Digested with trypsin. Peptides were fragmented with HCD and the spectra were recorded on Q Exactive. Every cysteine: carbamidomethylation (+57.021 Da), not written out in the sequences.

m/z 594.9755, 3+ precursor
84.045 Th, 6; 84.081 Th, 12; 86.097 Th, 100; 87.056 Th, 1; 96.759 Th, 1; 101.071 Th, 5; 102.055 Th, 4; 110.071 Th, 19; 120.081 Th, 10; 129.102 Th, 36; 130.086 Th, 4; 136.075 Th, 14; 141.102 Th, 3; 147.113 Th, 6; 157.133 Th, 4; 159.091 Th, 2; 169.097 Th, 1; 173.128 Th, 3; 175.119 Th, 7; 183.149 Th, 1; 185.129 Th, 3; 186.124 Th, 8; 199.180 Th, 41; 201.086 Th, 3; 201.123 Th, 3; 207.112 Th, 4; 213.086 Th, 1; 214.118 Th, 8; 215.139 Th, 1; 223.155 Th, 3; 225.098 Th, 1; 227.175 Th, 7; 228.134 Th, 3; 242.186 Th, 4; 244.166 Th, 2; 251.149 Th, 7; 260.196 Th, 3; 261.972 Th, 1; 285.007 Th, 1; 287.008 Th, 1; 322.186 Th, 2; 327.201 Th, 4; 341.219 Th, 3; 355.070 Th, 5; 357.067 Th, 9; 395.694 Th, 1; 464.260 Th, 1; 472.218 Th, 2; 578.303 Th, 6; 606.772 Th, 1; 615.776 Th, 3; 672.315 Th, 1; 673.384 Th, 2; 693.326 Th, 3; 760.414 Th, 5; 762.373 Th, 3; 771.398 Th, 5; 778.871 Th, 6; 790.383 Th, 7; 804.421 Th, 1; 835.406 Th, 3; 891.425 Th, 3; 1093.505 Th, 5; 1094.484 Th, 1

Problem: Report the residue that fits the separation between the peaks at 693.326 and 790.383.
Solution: It works out to 97.057, which fits proline (P) (residue mass 97.053).

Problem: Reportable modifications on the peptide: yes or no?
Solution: No, none.

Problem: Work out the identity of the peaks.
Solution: y1 175.119 | y2 322.186 | y4 578.303 | y5 693.326 | y6 790.383 | y6(2+) 395.694 | y7 891.425 | y9 1093.505 | y10(2+) 615.776 | y11(2+) 672.315 | y13(2+) 778.871 | y14(2+) 835.406 | b2 227.175 | b3 341.219 | y10-18(2+) 606.772 | a2 199.180 | int. NV-28 186.124 | int. PD 213.086 | int. NV 214.118 | int. LH-28 223.155 | int. HS 225.098 | int. IN 228.134 | int. LH 251.149 | int. INV 327.201 | int. NVLH 464.260 | imm(Q-17) 84.045 | imm(L/I) 86.097 | imm(N) 87.056 | imm(Q) 101.071 | imm(H) 110.071 | imm(F) 120.081

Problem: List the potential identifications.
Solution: {"LINVLHSDTPDQQFR": "99%"}

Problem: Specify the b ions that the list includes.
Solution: b2 and b3.

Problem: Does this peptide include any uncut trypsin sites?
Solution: The peptide contains none.

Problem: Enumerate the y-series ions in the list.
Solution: y1, y2, y4, y5, y6, y7, y9, y10, y11, y13 and y14.